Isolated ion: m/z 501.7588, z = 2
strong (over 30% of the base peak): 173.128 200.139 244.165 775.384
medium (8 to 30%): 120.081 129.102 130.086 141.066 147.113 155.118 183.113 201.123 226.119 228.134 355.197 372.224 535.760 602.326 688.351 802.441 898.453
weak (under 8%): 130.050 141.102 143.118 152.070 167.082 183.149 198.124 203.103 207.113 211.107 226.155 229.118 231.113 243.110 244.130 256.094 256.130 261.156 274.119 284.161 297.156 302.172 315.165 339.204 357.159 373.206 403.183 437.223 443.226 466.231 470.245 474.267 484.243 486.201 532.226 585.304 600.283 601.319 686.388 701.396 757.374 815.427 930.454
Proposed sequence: NLSSVEEPK (confidence 0.99)
PTMs: none | Molecular formula: C42H71N11O17 | Precursor mass error: +0.1 ppm | Matched intensity: 64% | Cleavages seen: 6 of 8 | Residues whose order the peaks leave open: N1-L2, V5-E6
Annotated peaks:
129.10,y1-18
130.09,y1-17
147.11,y1
173.13,internal LS-28
183.11,internal LS-18
200.14,a2
201.12,internal LS
211.11,b2-17
226.16,y2-18
228.13,b2
229.12,internal VE
244.17,y2
297.16,b3-18
315.17,b3
355.20,y3-18
373.21,y3
403.18,internal SSVE
484.24,b5-17
601.32,y5
688.35,y6
757.37,y7-18
775.38,y7

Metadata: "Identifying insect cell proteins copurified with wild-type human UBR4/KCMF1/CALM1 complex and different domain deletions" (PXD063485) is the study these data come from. Origin (species): Trichoplusia ni. Recorded for this sample: strain: High Five cells; material: purified recombinant human UBR4/KCMF1/CALM1 complex with copurified insect proteins; extract: HisTrap affinity and size-exclusion purification. Protein digestion was performed with trypsin. MS2 spectra: HCD, acquired on Orbitrap Exploris 480.